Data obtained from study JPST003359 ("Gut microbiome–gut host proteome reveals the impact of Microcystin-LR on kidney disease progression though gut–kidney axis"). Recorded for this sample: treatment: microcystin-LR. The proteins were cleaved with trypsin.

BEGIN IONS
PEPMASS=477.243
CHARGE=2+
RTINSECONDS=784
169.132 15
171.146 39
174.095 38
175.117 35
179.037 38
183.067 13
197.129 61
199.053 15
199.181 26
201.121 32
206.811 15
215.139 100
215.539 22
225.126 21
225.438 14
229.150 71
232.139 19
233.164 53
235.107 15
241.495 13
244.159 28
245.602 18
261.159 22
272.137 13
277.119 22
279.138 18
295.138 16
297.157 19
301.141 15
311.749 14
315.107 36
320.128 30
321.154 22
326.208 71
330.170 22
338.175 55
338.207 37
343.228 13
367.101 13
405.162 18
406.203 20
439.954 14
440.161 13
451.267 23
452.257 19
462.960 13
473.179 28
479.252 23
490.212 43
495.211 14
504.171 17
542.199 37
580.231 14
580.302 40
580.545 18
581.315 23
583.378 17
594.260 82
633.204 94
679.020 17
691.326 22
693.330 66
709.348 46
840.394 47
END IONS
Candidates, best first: {"IFVSSMNR": "95%"}
Formula: C41H68N12O12S | Monoisotopic mass: 952.4800 Da | Intensity explained: 17% | Cleavages seen: 4 of 7 | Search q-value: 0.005
What each peak is: [(594.260, "y5"), (693.330, "y6"), (233.164, "a2"), (840.394, "y7"), (175.117, "y1"), (261.159, "b2"), (245.602, "y4-NH3^2")]